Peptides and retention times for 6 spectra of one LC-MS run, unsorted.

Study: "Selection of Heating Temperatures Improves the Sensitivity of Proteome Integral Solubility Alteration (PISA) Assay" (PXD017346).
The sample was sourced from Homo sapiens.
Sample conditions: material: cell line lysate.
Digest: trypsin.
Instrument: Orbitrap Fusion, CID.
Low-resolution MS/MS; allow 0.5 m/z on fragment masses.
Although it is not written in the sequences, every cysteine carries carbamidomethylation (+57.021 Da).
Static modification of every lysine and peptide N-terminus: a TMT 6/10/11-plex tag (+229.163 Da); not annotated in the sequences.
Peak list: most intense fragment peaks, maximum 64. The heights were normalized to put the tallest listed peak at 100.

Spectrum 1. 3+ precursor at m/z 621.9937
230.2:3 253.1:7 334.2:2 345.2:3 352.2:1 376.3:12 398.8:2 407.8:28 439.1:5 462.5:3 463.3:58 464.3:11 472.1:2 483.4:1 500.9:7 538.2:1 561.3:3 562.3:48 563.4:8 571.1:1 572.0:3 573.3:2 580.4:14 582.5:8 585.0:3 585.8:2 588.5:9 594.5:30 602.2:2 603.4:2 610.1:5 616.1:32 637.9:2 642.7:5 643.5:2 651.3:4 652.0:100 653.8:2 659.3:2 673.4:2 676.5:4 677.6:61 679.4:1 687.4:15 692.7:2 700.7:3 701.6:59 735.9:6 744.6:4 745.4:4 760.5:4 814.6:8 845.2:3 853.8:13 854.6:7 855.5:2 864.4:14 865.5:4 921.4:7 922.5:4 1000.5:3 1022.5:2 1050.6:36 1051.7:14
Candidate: DGWLYGEHDVSK (prob. 99%)
Assignments:
b1	345.2
y1	376.3
y5(2+)	407.8
y2	463.3
y2 M+1	464.3
y7(2+)	500.9
y3	562.3
y3 M+1	563.4
y8(2+)	582.5
b3	588.5
b8(2+)	594.5
p-H2O(3+)	616.1
b9(2+)	652.0
y4	677.6
b10(2+) or b4	701.6
y11(2+)	760.5
y5	814.6
b5	864.4
b5 M+1	865.5
b6	921.4
b6 M+1	922.5
y7	1000.5
b7	1050.6
b7 M+1	1051.7
RT (min): 14.8

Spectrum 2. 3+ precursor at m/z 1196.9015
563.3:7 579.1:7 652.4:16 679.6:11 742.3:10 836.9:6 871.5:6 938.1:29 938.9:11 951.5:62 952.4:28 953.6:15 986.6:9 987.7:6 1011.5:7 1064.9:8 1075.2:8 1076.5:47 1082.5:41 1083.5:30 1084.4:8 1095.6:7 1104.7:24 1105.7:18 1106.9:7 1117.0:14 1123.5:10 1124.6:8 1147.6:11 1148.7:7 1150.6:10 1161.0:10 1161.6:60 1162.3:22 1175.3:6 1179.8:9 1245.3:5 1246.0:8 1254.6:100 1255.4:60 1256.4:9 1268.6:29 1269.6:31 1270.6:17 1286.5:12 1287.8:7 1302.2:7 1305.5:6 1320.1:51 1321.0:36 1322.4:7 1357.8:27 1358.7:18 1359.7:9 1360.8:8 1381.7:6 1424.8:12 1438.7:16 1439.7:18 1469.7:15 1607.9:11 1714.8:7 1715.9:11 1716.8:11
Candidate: WYYPFHYAPFASDFEGIADMPSDFEK (prob. 99%)
Assignments:
y3	652.4
b8(2+)	679.6
b3	742.3
b11(2+)	836.9
b13(2+)	938.1
y6	951.5
y6 M+1	952.4
b5	986.6
b5 M+1	987.7
b14(2+)	1011.5
y7	1082.5
y7 M+1	1083.5
b16(2+)	1104.7
y18(2+)	1117.0
b6	1123.5
b6 M+1	1124.6
b17(2+)	1161.0
b19-H2O(2+)	1245.3
b19(2+)	1254.6
y9	1268.6
b7	1286.5
y21(2+)	1302.2
b20(2+)	1320.1
b8	1357.8
b8 M+1	1358.7
y10	1381.7
y11	1438.7
y11 M+1	1439.7
y13	1714.8
RT (min): 70.6

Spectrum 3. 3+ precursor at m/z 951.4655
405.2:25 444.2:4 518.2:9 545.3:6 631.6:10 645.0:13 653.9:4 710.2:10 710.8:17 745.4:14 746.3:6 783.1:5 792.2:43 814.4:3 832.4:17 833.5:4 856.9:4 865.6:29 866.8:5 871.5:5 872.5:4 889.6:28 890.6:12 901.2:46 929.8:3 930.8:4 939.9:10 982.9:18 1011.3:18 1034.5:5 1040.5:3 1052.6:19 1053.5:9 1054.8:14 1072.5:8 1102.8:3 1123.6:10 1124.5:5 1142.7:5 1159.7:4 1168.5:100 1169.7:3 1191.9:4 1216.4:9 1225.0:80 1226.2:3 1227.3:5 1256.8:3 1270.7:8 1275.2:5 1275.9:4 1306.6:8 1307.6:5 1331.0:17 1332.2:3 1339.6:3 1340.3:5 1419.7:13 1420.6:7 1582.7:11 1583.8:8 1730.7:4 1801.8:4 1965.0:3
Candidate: DVTGPDEESFLYFAYGSNLLTER (prob. 99%)
Assignments:
y3	405.2
b2	444.2
y4	518.2
b3	545.3
b11(2+)	710.8
y6	745.4
y6 M+1	746.3
b12-H2O(2+)	783.1
b12(2+)	792.2
b6	814.4
y7	832.4
y7 M+1	833.5
b13(2+)	865.6
y8-H2O	871.5
y8	889.6
y8 M+1	890.6
b14(2+)	901.2
b15(2+)	982.9
y9-H2O	1034.5
y9	1052.6
y9 M+1	1053.5
b17(2+)	1054.8
b8	1072.5
y10	1123.6
y10 M+1	1124.5
b19(2+)	1168.5
b20(2+)	1225.0
y11	1270.7
b21(2+)	1275.2
b10	1306.6
b10 M+1	1307.6
b22(2+)	1339.6
b11	1419.7
b11 M+1	1420.6
b12	1582.7
b12 M+1	1583.8
RT (min): 61.0

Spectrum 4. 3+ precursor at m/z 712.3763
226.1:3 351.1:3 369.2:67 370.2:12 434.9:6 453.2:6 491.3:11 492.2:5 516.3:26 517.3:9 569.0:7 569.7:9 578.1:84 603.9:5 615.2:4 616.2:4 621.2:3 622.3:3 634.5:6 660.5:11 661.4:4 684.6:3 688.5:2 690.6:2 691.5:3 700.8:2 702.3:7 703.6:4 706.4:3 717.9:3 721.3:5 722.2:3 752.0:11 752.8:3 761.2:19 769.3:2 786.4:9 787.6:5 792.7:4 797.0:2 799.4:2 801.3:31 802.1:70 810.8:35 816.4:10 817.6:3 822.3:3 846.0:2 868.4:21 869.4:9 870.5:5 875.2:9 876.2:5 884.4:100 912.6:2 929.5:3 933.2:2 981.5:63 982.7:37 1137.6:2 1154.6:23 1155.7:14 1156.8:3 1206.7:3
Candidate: GDGFDFLPQLNSVFPPR (prob. 99%)
Assignments:
y3	369.2
y3 M+1	370.2
b7(2+)	491.3
y4	516.3
y4 M+1	517.3
y10(2+)	578.1
b9(2+)	603.9
y5	615.2
y11(2+)	634.5
b10(2+)	660.5
y6	702.3
b5	721.3
b12-H2O(2+)	752.0
b12(2+)	761.2
b13-H2O(2+)	801.3
b13(2+)	810.8
y7	816.4
y7 M+1	817.6
b6	868.4
b6 M+1	869.4
b14-H2O(2+)	875.2
b14(2+)	884.4
y8	929.5
b7	981.5
b7 M+1	982.7
y10-NH3	1137.6
y10	1154.6
y10 M+1	1155.7
b9	1206.7
RT (min): 66.0

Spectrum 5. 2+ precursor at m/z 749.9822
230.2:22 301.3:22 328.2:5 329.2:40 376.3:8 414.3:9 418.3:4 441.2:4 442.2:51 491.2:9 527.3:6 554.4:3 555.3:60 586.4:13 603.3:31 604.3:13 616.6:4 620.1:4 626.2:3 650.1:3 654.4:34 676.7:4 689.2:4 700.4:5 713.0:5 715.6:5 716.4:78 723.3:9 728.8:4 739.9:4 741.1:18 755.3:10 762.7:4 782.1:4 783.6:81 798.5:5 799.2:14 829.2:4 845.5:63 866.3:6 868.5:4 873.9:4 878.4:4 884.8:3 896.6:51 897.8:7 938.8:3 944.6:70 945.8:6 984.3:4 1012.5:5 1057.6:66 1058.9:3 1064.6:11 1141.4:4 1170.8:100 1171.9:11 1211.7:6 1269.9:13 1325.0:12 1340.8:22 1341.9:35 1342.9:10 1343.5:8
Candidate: VLLVELPAFLR (prob. 99%)
Assignments:
a1	301.3
b1	329.2
a2	414.3
b2	442.2
a3	527.3
b3	555.3
y5	603.3
y5 M+1	604.3
b4	654.4
y6	716.4
p-H2O(2+)	741.1
b5	783.6
y7	845.5
a6	868.5
b6	896.6
y8	944.6
y8 M+1	945.8
y9	1057.6
b8	1064.6
y10	1170.8
y10 M+1	1171.9
b9	1211.7
b10	1325.0
RT (min): 72.3

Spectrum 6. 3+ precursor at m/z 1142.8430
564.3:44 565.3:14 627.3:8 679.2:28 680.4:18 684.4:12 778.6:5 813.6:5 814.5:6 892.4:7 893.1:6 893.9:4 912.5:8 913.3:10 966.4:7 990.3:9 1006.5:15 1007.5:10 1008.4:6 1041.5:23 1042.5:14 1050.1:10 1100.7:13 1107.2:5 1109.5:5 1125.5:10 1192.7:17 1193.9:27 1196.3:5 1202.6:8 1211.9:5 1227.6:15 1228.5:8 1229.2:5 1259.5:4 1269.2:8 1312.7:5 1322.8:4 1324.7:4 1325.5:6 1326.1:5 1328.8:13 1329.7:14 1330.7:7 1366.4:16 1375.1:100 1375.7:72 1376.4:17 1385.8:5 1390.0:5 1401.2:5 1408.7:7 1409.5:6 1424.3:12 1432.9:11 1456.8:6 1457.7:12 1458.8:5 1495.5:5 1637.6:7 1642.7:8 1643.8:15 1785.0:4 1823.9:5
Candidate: NPWGEVEWTGAWSDSSSEWNNVDPYER (prob. 99%)
Assignments:
y4	564.3
y4 M+1	565.3
b3	627.3
y5	679.2
b4	684.4
y7	892.4
y15(2+)	893.1
b6	912.5
b15(2+)	966.4
y8	1006.5
y8 M+1	1007.5
b7	1041.5
b7 M+1	1042.5
y18(2+)	1050.1
y19(2+)	1100.7
y9	1192.7
y20(2+)	1193.9
b8	1227.6
b8 M+1	1228.5
b9	1328.8
b22(2+)	1375.1
b10	1385.8
y11	1408.7
y11 M+1	1409.5
b11	1456.8
y12	1495.5
b12	1642.7
RT (min): 52.4